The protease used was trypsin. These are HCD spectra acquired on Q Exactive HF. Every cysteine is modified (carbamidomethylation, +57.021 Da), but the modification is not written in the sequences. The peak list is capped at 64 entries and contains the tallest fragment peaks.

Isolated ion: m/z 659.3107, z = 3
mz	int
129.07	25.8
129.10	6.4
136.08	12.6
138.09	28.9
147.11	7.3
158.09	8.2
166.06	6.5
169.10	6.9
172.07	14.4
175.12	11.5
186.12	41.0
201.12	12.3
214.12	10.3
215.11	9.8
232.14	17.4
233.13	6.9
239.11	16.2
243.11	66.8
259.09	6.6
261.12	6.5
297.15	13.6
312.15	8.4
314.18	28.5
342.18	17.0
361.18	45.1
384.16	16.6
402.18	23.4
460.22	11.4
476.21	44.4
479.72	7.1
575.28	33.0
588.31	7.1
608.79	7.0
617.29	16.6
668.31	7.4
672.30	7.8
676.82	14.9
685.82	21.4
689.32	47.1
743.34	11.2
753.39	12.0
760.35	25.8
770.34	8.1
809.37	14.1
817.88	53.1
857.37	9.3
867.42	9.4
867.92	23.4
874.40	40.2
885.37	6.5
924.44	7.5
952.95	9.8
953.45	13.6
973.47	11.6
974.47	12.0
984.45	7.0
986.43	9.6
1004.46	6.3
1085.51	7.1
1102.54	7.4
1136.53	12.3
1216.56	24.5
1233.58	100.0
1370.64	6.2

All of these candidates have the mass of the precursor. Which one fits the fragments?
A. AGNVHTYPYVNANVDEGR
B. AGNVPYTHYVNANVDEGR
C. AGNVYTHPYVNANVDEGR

C

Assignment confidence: near certain, 99%
Peak identities:
175.12: y1
232.14: y2
361.18: y3
476.21: y4
575.28: y5
689.32: y6
760.35: y7
874.40: y8
973.47: y9
1136.53: y10
1233.58: y11
617.29: y11 2+
1370.64: y12
685.82: y12 2+
817.88: y14 2+
867.42: y15 2+
924.44: y16 2+
952.95: y17 2+
129.07: b2
243.11: b3
342.18: b4
743.34: b7
1102.54: b10
1216.56: b11
608.79: b11 2+
158.09: y1-NH3
857.37: y8-NH3
676.82: y12-H2O 2+
809.37: y14-NH3 2+
986.43: b9-NH3
1085.51: b10-NH3
215.11: a3
314.18: a4
172.07: internal GN
186.12: internal NV-CO
214.12: internal NV
233.13: internal PY-CO
239.11: internal TH
261.12: internal PY
384.16: internal YTH-H2O
402.18: internal YTH
136.08: imm. Y
953.45: y17 2+ isotope
974.47: y9 isotope